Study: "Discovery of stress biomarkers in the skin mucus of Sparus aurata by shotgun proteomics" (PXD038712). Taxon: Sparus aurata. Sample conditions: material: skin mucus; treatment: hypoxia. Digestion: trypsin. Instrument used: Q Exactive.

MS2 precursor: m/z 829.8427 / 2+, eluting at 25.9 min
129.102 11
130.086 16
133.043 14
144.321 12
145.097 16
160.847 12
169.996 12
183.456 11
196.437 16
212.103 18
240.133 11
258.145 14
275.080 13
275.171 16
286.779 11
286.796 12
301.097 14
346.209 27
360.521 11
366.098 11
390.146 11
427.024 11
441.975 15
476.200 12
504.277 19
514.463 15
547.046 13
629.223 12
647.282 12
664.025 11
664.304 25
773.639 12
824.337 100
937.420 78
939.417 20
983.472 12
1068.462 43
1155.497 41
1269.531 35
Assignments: 275.171 (y2) | 346.209 (y3) | 504.277 (y5) | 664.304 (y6) | 824.337 (y7) | 937.420 (y8) | 1068.462 (y9) | 1155.497 (y10) | 1269.531 (y11) | 390.146 (b4) | 129.102 (y1-18) | 130.086 (y1-17) | 258.145 (y2-17) | 647.282 (y6-17) | 212.103 (b3-18) | 145.097 (a2) | 275.080 (internal C(+57.02)N) | 133.043 (imm(C(cam)))
Shortlist:
* ATGC(+57.02)NSMIC(+57.02)C(+57.02)GTAQK - 99%
Modifications: carbamidomethylation on C4, carbamidomethylation on C9 and carbamidomethylation on C10 | Elemental formula: C62H107N21O24S4 | Monoisotopic mass: 1657.6681 Da | Precursor error: +1.7 ppm | Bonds covered: 9 of 14 | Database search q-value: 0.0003 | Source protein: Calpain-1 catalytic subunit-like (LOC115594561, A0A671TZG3) | Protein positions: 242-256 | Taxon: Sparus aurata | Measured neutral mass: 1657.671 Da | Stretches of unproven order: A1-C4, G11-T12, Q14-K15